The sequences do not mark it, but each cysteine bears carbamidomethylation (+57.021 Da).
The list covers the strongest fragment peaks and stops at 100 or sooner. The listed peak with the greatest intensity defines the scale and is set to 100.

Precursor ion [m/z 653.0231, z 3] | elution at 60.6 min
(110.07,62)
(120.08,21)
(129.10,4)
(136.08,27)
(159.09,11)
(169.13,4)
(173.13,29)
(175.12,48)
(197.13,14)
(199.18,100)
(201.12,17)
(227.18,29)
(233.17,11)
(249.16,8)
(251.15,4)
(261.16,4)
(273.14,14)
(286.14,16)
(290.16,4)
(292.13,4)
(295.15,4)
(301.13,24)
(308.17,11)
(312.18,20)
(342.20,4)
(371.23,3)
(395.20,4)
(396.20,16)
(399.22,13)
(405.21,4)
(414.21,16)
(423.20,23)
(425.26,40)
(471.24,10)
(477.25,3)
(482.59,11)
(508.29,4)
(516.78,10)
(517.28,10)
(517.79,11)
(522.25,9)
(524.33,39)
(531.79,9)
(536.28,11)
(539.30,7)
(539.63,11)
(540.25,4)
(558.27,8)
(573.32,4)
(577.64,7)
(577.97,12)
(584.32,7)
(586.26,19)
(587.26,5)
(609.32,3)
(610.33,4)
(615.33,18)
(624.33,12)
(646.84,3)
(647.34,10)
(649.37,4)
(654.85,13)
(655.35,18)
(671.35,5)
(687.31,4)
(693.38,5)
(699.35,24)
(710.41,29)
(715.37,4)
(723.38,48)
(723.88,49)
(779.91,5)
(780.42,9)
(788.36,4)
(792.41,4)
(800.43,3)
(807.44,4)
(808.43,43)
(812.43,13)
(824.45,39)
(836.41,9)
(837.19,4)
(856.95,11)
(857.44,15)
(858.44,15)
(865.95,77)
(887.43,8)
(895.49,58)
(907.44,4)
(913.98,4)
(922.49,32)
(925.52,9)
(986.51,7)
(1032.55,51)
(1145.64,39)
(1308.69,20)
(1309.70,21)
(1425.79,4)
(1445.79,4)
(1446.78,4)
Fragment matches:
- 175.12: y1
- 312.18: y2
- 425.26: y3
- 524.33: y4
- 710.41: y5
- 824.45: y6
- 895.49: y7
- 1032.55: y8
- 516.78: y8^2
- 1145.64: y9
- 573.32: y9^2
- 1308.69: y10
- 654.85: y10^2
- 723.38: y11^2
- 808.43: y13^2
- 865.95: y14^2
- 577.64: y14^3
- 922.49: y15^2
- 227.18: b2
- 342.20: b3
- 399.22: b4
- 649.37: b6
- 812.43: b7
- 925.52: b8
- 531.79: b9^2
- 624.33: b11^2
- 295.15: y2-17
- 693.38: y5-17
- 807.44: y6-17
- 856.95: y14-18^2
- 857.44: y14-17^2
- 913.98: y15-17^2
- 615.33: b11-18^2
- 199.18: a2
- 647.34: precursor-17^3
- 251.15: internal IH
- 273.14: internal HY-28
- 286.14: internal LDG
- 301.13: internal HY
- 308.17: internal GIH
- 414.21: internal IHY
- 423.20: internal DGIH
- 471.24: internal GIHY
- 110.07: H immonium
- 136.08: Y immonium
- 159.09: W immonium
- 517.28: y8^2 13C
- 577.97: y14^3 13C
- 655.35: y10^2 13C
- 723.88: y11^2 13C
- 1309.70: y10 13C
Putative IDs:
1) ILDGIHYLHANWVLHR, 0.99
Bonds covered: 15 of 15
Observed mass: 1956.047 Da
Order not shown by the fragments: none

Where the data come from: The sample was sourced from Homo sapiens. Ion dissociation was performed by HCD.